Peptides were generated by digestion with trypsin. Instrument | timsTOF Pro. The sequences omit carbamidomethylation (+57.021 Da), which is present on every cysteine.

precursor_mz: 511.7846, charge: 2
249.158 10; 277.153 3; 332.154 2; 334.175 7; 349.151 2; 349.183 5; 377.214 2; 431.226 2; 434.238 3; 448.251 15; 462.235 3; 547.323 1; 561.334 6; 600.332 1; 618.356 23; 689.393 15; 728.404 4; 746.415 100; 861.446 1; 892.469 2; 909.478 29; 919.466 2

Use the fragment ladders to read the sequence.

The precursor at m/z 511.7846, charge 2+, has a neutral mass of 1021.555 Da.

y series, C-terminal end first, starting from the mass of water plus a proton (19.018):
y(n) 349.183: +330.165 = an unresolved gap
y(n) 448.251: +99.068 = V
y(n) 561.334: +113.083 = L/I
y(n) 618.356: +57.022 = G
y(n) 689.393: +71.037 = A
y(n) 746.415: +57.022 = G
y(n) 909.478: +163.063 = Y
Last y ion to whole peptide (MH+): 113.08 = L/I

b ladder from the N-terminus, baseline proton = 1.007:
b2 277.153: +276.146 = a gap that may be L/I + Y (this step gives no order)
b3 334.175: +57.022 = G
b(n) 462.235: +128.060 = a gap that may be Q, or A + G (this step gives no order)

What the steps support is LYGAGLV<330.165>; they leave the rest open. L is written for L/I.

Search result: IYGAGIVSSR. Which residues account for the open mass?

330.165: SSR, 330.165 by calculation
Its calculated mass is 1021.556 Da, and the precursor gives 1021.555.

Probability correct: 0.99
Matched peaks: a(2) (249.158) | b(2) (277.153) | y(3)-17 (332.154) | b(3) (334.175) | int YGAG (349.151) | y(3) (349.183) | y(4)-17 (431.226) | a(5) (434.238) | y(4) (448.251) | b(5) (462.235) | y(5) (561.334) | y(6) (618.356) | y(7) (689.393) | y(8)-18 (728.404) | y(8) (746.415) | y(9) (909.478)